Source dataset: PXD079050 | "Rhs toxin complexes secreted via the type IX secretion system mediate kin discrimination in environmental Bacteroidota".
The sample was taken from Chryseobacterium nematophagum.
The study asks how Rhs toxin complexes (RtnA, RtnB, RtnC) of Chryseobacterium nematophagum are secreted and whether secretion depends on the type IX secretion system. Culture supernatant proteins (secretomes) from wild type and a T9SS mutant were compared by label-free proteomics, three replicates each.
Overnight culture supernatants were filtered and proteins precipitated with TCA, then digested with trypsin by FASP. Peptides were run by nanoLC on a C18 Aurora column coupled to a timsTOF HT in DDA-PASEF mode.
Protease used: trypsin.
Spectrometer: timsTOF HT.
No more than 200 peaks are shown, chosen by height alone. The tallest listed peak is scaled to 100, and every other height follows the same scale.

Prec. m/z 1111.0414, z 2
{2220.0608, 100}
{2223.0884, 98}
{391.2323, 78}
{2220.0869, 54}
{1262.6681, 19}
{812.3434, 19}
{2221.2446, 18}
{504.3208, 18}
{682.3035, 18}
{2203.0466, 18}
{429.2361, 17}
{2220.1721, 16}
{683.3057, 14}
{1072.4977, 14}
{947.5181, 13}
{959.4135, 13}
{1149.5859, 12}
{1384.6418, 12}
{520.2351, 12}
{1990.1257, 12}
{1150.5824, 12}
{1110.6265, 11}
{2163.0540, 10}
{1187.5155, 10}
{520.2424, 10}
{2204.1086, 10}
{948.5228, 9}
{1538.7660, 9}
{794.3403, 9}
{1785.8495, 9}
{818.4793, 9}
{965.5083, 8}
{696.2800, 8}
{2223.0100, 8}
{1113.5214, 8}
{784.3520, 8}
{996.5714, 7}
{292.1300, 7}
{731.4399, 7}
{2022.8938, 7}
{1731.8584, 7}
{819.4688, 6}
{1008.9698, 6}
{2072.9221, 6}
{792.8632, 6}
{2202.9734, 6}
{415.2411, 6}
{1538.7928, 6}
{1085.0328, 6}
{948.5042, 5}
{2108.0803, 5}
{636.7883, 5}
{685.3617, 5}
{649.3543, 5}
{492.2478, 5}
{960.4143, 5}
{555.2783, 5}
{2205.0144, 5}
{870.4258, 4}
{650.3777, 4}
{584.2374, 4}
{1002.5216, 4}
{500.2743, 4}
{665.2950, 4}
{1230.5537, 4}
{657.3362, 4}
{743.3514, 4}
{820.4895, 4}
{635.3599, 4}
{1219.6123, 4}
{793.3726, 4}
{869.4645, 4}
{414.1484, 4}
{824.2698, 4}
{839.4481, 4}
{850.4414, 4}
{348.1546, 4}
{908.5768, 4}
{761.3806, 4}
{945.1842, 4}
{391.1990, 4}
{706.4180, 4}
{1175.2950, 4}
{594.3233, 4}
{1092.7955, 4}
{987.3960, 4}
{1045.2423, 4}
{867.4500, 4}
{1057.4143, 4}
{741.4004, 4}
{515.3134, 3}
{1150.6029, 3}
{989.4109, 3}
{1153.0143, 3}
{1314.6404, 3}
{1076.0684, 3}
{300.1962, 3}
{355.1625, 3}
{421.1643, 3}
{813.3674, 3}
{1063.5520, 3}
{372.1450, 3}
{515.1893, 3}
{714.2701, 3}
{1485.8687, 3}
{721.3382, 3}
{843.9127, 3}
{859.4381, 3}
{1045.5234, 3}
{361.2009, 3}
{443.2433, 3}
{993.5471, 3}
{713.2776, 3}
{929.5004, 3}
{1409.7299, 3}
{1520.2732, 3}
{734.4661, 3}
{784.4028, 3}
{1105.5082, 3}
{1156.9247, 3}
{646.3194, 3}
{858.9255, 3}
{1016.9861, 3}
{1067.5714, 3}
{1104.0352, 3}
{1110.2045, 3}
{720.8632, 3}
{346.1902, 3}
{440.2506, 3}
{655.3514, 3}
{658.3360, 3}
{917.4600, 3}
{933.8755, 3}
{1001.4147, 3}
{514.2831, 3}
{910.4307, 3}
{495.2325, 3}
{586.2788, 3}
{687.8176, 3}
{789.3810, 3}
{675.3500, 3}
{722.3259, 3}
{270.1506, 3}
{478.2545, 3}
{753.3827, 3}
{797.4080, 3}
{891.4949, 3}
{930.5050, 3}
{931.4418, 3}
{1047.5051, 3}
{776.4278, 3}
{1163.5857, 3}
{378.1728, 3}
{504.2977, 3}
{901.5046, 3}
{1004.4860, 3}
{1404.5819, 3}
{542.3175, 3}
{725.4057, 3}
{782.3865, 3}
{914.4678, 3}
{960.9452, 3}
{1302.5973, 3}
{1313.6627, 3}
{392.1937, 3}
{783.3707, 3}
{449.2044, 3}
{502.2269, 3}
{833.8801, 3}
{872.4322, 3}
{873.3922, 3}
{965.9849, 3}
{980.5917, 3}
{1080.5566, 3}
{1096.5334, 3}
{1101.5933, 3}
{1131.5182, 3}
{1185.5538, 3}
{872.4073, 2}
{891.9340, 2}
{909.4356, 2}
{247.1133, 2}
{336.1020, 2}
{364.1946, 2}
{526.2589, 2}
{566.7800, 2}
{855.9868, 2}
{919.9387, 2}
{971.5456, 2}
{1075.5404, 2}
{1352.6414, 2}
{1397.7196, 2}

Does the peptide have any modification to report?
No modifications to list.

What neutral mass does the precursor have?
2220.068 Da, from (m/z − 1.00728) × 2.

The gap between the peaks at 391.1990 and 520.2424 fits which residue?
Observed difference: 129.0434. Matching residue: glutamate (E). Residue mass: 129.0426.

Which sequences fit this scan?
{"AGYVEYEFLDSESNLLPFK": 0.99}

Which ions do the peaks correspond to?
391.2323 [y3], 1262.6681 [y11], 812.3434 [b7], 504.3208 [y4], 1072.4977 [b9], 947.5181 [y8], 959.4135 [b8], 1149.5859 [y10], 1150.5824 [y10 isotope], 1187.5155 [b10], 520.2424 [b5], 948.5228 [y8 isotope], 1538.7660 [y13], 794.3403 [b7-18], 818.4793 [y7], 784.3520 [a7], 292.1300 [b3], 731.4399 [y6], 492.2478 [a5], 960.4143 [b8 isotope], 665.2950 [b6-18], 761.3806 [y13-17^2+], 391.1990 [b4], 929.5004 [y8-18], 1409.7299 [y12], 930.5050 [y8-18 isotope], 449.2044 [internal-GYVE], 502.2269 [b5-18], 566.7800 [y10-17^2+], 1075.5404 [y18^2+]

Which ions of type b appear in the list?
b3, b4, b5, b7, b8, b9 and b10.